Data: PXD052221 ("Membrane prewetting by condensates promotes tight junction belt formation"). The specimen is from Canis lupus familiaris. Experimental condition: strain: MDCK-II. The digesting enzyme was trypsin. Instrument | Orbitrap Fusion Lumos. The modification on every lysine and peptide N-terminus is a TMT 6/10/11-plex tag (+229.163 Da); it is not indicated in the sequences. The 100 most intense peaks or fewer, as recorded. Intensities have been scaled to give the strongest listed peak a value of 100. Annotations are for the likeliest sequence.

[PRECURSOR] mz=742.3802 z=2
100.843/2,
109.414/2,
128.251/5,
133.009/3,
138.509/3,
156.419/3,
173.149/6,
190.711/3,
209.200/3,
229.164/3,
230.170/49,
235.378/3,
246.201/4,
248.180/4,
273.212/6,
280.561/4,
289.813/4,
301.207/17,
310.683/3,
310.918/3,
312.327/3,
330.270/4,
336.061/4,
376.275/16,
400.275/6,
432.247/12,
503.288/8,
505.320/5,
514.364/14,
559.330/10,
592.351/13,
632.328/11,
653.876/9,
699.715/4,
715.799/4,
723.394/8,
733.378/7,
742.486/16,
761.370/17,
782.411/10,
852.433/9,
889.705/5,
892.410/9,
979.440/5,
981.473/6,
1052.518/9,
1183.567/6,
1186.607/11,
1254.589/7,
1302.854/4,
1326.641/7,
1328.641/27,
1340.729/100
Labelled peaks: 376.275 y1 +K | 505.320 y2 +E | 592.351 y3 +S | 723.394 y4 +M | 852.433 y5 +E | 981.473 y6 +E | 1052.518 y7 +A | 1183.567 y8 +M | 301.207 b1 +A | 432.247 b2 +M | 503.288 b3 +A | 632.328 b4 +E | 761.370 b5 +E | 892.410 b6 +M | 979.440 b7 +S | 273.212 a1 | 733.378 p-H2O 2+ | 230.170 tag ion
Possible sequences:
1) AMAEEMSEK: high
Formula: C56[13C]8H108N12[15N]2O21S2 | Calculated mass: 1482.7464 Da | Precursor mass error: -0.4 ppm | Cleavages seen: 8 of 8 | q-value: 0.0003 | Organism: Canis lupus | Precursor neutral mass: 1482.746 Da | Stretches of unproven order: none